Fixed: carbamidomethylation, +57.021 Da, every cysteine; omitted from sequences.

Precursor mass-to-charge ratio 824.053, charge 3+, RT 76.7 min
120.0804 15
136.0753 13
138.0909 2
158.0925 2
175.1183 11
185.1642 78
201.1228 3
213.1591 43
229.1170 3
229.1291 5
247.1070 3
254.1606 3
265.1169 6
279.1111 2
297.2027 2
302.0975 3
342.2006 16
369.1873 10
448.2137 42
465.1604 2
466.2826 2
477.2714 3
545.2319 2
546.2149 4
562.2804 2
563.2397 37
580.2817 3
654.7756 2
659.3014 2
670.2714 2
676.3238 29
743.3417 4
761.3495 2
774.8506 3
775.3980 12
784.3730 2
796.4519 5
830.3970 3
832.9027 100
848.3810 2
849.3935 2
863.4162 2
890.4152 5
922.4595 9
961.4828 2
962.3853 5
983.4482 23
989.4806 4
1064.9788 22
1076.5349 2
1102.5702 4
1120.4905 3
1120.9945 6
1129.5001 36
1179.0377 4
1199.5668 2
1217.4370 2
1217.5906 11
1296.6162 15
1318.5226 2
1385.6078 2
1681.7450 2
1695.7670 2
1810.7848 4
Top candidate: LVEYGEDPRDPGGYFVIN[Deamidated]GSER - near certain, 99%
Modifications: deamidation on N18
Chemical formula: C109H160N28O38
Calculated mass: 2469.1448 Da
Backbone bonds with an ion: 16 of 21
Organism: Nitrososphaera viennensis
Observed mass: 2469.137 Da
Fragment assignments:
* 175.1183 = y1
* 448.2137 = y4
* 563.2397 = y5
* 676.3238 = y6
* 775.3980 = y7
* 922.4595 = y8
* 1199.5668 = y11
* 1296.6162 = y12
* 784.3730 = y14++
* 832.9027 = y15++
* 890.4152 = y16++
* 983.4482 = y18++
* 1064.9788 = y19++
* 1129.5001 = y20++
* 1179.0377 = y21++
* 213.1591 = b2
* 342.2006 = b3
* 562.2804 = b5
* 774.8506 = b14++
* 1695.7670 = b15
* 848.3810 = b15++
* 158.0925 = y1-NH3
* 545.2319 = y5-H2O
* 546.2149 = y5-NH3
* 659.3014 = y6-NH3
* 1120.4905 = y20-H2O++
* 1120.9945 = y20-NH3++
* 185.1642 = a2
* 201.1228 = int VE-CO
* 229.1170 = int VE
* 254.1606 = int PR
* 302.0975 = int GED
* 369.1873 = int DPR
* 465.1604 = int YGED
* 580.2817 = int PRDPGG
* 120.0804 = imm(F)
* 136.0753 = imm(Y)

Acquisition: Sampled organism(s): Nitrososphaera viennensis EN76. Experimental condition: strain: EN76; material: membrane protein complex (ammonia monooxygenase band); treatment: DSSO cross-linking; medium: freshwater medium with ammonium chloride and pyruvate, continuous culture; extract: DDM membrane extract, BN-PAGE band 7. Digestion of the proteins employed trypsin. The mass spectrometer used was Q Exactive HF, with HCD as the fragmentation method.